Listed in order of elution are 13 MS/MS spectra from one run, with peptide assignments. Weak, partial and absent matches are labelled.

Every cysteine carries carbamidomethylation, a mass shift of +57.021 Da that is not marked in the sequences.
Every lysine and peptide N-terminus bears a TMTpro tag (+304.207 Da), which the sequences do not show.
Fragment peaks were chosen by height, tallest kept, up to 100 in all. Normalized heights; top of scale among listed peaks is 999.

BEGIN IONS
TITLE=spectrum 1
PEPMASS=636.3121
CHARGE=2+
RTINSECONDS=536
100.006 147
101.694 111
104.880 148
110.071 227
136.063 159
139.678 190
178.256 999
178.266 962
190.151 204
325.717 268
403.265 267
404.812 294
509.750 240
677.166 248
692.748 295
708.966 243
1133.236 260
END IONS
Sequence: unidentified

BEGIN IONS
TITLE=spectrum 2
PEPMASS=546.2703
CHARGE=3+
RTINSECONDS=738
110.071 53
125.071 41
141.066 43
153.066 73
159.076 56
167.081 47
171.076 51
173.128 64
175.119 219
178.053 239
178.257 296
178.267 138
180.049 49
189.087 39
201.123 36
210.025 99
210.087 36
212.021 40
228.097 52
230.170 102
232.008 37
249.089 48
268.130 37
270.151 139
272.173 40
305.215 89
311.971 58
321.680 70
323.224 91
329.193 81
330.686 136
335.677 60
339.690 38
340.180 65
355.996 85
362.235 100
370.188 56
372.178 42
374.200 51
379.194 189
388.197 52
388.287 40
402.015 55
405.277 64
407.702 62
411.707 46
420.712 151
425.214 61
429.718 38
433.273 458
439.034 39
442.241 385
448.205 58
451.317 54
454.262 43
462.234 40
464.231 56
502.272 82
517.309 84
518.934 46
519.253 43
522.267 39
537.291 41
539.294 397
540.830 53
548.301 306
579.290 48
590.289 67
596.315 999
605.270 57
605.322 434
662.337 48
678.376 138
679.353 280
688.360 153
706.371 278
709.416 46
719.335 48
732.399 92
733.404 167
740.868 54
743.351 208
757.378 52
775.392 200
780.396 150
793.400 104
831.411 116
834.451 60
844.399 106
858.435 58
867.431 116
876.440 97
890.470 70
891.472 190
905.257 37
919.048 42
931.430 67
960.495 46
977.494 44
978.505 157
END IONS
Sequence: no confident match

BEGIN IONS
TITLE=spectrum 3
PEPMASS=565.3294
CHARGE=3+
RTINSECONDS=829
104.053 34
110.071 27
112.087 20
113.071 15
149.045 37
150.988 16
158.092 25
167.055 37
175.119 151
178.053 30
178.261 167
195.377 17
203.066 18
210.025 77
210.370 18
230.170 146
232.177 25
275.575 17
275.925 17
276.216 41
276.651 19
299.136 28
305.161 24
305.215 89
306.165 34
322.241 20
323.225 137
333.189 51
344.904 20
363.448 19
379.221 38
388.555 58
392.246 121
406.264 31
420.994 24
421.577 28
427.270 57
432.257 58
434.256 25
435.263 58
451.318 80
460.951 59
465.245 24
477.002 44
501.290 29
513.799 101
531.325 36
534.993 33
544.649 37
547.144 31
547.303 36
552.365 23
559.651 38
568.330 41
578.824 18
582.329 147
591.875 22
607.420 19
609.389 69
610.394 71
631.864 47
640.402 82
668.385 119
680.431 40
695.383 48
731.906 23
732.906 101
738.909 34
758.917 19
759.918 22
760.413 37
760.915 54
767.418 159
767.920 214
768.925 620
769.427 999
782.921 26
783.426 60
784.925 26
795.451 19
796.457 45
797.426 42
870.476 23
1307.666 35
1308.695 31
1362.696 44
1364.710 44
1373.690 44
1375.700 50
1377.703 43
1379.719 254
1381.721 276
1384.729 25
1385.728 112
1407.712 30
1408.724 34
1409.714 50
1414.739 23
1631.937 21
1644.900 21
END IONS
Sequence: CKEHVVGTR (confidence 0.90)
Annotation:
110.071,H immonium
112.087,R-NH3 immonium
158.092,y1-NH3
175.119,y1
305.215,cleaved tag
333.189,y3
432.257,y4
465.245,b1
513.799,b3²⁺
531.325,y5
559.651,precursor-NH3³⁺
582.329,b4²⁺
631.864,b5²⁺
668.385,y6
797.426,y7

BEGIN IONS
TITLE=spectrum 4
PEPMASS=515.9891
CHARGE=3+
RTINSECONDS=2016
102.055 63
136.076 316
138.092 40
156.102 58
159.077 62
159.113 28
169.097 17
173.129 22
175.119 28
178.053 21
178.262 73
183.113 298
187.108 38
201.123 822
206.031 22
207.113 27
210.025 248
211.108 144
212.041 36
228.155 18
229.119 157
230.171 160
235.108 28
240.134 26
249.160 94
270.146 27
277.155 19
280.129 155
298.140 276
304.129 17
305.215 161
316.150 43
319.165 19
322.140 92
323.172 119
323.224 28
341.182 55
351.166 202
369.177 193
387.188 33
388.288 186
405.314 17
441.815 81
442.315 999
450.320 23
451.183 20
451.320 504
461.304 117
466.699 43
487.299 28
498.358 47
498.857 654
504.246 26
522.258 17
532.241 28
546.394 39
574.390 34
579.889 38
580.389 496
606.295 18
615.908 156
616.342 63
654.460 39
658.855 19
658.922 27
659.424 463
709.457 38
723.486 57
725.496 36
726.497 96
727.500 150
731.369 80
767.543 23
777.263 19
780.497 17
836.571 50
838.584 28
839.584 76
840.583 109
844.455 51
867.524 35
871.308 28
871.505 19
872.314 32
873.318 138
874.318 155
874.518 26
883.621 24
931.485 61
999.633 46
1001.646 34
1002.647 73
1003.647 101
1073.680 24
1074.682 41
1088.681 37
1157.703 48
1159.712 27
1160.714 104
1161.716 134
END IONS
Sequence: unassigned

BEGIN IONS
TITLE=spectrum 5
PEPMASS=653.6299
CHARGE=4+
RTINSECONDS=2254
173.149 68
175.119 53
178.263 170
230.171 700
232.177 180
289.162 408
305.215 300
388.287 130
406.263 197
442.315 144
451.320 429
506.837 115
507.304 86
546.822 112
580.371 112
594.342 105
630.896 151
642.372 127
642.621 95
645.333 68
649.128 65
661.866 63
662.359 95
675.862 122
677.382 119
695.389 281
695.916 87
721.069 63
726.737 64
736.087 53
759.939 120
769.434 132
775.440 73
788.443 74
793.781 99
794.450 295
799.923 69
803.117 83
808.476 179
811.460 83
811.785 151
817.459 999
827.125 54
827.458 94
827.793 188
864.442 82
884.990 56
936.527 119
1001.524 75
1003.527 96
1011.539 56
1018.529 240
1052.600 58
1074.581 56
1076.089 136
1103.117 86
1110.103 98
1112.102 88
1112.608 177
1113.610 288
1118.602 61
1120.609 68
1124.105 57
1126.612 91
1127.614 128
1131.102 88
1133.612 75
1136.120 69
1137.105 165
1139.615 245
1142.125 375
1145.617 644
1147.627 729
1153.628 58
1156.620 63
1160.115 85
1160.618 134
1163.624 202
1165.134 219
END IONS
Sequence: unknown

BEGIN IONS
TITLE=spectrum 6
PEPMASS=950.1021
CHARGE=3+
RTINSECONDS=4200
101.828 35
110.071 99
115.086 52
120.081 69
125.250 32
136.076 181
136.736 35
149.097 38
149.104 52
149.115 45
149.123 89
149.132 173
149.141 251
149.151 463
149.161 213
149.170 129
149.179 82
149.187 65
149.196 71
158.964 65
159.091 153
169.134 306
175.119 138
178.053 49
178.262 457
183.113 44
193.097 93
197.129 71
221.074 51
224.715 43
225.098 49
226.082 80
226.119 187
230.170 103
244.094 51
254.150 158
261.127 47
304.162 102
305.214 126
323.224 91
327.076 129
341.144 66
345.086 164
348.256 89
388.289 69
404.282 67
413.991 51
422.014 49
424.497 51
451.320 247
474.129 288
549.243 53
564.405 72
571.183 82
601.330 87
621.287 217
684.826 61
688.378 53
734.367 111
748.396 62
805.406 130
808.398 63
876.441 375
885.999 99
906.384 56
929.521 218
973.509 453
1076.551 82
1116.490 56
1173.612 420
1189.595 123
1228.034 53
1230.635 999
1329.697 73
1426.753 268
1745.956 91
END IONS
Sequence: none found

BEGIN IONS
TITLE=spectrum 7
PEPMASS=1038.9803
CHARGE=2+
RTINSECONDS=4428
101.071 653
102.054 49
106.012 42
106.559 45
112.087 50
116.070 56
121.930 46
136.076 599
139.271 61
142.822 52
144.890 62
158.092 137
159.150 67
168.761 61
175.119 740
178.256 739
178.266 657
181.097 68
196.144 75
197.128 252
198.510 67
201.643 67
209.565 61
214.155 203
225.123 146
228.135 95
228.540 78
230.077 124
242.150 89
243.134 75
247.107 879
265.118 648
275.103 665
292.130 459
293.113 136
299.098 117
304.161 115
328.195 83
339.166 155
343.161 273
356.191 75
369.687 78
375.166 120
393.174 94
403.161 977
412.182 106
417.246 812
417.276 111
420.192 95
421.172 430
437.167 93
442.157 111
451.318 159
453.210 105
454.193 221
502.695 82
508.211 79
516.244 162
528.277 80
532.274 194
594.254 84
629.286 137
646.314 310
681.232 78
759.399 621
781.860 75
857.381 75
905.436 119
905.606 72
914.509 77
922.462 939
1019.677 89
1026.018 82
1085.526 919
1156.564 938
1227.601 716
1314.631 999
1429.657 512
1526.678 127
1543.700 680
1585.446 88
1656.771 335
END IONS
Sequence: not identified

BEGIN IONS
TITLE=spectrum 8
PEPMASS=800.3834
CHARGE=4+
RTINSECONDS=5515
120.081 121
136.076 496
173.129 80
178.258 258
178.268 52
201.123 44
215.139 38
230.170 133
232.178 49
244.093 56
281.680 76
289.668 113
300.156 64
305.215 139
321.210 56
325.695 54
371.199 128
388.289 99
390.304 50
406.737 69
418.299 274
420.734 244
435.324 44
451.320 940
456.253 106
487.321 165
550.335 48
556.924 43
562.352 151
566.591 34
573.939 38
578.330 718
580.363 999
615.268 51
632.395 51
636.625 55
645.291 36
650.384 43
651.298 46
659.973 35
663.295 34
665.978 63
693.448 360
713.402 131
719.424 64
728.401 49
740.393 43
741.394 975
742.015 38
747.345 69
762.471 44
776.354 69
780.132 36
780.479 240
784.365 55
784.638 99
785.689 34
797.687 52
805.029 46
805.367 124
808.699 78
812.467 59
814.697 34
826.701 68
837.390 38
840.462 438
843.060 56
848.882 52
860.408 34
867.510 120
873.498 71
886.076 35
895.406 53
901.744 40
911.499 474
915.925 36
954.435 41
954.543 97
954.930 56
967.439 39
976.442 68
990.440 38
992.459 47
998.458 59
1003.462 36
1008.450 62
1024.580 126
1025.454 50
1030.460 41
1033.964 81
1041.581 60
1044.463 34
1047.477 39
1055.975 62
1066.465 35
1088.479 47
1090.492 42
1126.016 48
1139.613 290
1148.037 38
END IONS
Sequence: no confident match

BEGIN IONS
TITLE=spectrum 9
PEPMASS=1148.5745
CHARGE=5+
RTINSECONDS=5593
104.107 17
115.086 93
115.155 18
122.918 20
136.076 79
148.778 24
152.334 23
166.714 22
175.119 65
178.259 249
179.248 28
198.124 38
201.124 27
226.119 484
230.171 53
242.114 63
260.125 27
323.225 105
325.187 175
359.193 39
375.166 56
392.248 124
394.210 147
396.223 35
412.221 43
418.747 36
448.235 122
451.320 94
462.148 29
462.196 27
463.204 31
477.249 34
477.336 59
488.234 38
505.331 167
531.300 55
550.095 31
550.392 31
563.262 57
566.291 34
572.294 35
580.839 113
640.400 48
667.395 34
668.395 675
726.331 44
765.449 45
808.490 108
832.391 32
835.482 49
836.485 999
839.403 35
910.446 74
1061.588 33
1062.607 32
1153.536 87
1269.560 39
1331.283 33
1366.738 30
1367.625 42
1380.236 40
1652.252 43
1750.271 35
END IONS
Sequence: no confident match

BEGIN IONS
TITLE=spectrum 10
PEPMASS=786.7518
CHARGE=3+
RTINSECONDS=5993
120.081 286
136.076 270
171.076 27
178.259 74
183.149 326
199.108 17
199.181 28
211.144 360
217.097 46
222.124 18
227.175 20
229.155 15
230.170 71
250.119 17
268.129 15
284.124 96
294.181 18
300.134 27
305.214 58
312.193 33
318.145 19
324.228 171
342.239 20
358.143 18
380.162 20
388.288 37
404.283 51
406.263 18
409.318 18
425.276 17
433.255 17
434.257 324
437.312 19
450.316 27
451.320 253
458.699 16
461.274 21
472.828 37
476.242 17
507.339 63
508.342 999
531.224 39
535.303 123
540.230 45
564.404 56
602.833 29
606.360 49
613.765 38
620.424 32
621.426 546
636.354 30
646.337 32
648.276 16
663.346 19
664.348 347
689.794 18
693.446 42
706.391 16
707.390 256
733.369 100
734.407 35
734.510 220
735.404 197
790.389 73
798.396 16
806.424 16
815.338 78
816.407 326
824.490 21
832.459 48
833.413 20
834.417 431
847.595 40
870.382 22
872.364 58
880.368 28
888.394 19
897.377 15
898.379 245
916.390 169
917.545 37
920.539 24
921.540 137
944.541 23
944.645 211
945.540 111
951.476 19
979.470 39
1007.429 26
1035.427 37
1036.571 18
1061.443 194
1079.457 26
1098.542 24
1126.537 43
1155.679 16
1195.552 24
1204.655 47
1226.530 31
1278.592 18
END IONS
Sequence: no peptide assigned
Several fragments fit a peptide of similar m/z: VMAEPIPLPADPMELK (3+, m/z 787.12): y1 451.320, y2 564.404, b3 606.360, y3 693.446, b4 735.404, y4 824.490, b5 832.459, y5 921.540, b6 945.540, y6 1036.571, b8 1155.679, y8 1204.655

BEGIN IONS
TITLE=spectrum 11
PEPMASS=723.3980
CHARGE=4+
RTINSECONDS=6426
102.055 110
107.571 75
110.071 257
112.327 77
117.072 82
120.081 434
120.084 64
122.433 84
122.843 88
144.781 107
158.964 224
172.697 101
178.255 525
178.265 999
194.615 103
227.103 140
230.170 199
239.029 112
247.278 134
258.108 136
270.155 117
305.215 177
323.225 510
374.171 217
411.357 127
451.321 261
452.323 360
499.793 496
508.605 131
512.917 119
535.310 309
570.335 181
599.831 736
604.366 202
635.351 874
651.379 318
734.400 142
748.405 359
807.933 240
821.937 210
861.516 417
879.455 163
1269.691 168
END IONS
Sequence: no reliable match

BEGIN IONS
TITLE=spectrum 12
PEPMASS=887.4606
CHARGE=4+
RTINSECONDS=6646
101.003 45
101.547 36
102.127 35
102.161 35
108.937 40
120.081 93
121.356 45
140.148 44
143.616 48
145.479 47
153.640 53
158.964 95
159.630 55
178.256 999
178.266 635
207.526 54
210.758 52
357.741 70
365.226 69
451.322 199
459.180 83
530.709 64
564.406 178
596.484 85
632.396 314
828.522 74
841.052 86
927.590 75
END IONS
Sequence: not identified

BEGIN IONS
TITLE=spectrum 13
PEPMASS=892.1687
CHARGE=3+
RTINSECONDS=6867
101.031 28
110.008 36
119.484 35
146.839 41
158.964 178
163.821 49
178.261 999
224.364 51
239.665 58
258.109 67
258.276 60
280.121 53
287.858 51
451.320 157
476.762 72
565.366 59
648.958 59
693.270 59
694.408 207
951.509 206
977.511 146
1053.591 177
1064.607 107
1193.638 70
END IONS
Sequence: FLEQELETITIPDVYGAK (confidence 0.90)
Annotation:
451.320,y1
565.366,b2
694.408,b3
951.509,b5
1053.591,y7
1193.638,b7

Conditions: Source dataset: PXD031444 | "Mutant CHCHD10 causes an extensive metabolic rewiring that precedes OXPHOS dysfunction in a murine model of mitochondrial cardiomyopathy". Sampled organism(s): Mus musculus. Conditions of this sample: material: heart. The peptides come from proteins digested with trypsin. Recorded with HCD fragmentation (instrument: Orbitrap Fusion Lumos).